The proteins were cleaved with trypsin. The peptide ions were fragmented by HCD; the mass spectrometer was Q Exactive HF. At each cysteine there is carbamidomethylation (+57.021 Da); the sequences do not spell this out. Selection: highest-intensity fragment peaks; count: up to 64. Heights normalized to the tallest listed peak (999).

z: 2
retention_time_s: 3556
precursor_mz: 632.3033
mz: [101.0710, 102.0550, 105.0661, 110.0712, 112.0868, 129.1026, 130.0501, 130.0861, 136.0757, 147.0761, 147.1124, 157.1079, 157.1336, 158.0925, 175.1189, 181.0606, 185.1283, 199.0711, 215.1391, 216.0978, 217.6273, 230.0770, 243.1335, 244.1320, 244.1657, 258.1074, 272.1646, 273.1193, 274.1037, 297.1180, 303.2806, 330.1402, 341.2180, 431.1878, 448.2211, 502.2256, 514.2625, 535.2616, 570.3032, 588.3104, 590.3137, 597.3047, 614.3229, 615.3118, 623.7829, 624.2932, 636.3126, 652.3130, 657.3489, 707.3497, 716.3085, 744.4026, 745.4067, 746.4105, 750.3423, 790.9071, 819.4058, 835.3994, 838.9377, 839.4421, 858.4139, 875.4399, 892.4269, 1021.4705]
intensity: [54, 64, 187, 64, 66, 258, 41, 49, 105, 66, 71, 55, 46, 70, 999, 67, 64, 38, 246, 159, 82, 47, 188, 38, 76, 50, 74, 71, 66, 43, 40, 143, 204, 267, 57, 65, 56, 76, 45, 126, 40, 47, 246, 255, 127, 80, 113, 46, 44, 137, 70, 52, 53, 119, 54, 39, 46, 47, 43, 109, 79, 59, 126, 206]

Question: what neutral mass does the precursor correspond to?
Subtract 1.00728 from the m/z and multiply the result by 2: 1262.592 Da.

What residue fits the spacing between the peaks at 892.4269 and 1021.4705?
The spacing comes out at 129.0436. That corresponds to glutamate (E), residue mass 129.0426.

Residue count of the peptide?
11 amino acid residues.

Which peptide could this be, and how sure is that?
LEEGQATSWSR, 99%

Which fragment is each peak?
101.0710 is imm Q, 102.0550 is imm E, 112.0868 is imm R-NH3, 157.1079 is y1-H2O+, 158.0925 is y1-NH3+, 175.1189 is y1+, 215.1391 is a2+, 243.1335 is b2+, 535.2616 is y4+, 623.7829 is parent-NH3++, 636.3126 is y5+, 707.3497 is y6+, 835.3994 is y7+, 892.4269 is y8+, 1021.4705 is y9+

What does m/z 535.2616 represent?
The peak at m/z 535.2616 belongs to y4+, i.e. the last 4 residues (SWSR), charge 1+.